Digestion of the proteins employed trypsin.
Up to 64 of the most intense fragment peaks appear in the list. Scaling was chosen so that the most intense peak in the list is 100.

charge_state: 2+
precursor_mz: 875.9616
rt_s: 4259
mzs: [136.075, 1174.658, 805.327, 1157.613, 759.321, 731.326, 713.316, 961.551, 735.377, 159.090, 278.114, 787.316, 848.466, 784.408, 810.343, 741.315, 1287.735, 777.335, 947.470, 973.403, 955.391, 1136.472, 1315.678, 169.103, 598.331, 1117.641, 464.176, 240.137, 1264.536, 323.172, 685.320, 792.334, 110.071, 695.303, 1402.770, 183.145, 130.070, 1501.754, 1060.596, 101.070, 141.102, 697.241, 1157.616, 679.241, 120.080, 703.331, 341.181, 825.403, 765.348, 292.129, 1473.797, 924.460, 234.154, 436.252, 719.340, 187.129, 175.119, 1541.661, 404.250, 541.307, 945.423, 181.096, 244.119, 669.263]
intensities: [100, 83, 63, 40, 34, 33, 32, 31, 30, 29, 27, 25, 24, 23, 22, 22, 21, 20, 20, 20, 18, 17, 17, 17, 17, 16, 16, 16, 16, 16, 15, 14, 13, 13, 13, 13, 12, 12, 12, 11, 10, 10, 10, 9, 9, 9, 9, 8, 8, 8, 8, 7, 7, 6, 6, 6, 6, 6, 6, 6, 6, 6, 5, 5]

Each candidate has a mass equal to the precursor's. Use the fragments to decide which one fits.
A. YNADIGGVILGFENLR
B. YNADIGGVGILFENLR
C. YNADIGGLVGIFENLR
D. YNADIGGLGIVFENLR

Option A. Number of matched b and y ions: 12 for A, 10 for B, 10 for C and 9 for D.

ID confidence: 99%
What each peak is: 120.080 imm F, 136.075 imm Y, 175.119 y(1), 278.114 b(2), 464.176 b(4), 735.377 y(6), 848.466 y(7), 961.551 y(8), 1060.596 y(9), 1117.641 y(10), 1157.616 y(11)-NH3, 1174.658 y(11), 1287.735 y(12), 1402.770 y(13), 1473.797 y(14)
Probably co-isolated: EEDWHLYYQYNPAATIWGTPLYWGHAVSK [z=4] - 404.250 y(4), 541.307 y(5), 598.331 y(6), 784.408 y(7), 810.343 b(6), 947.470 y(8), 973.403 b(7), 1136.472 b(8), 1157.613 y(10), 1264.536 b(9), 1315.678 y(12), 1501.754 y(13)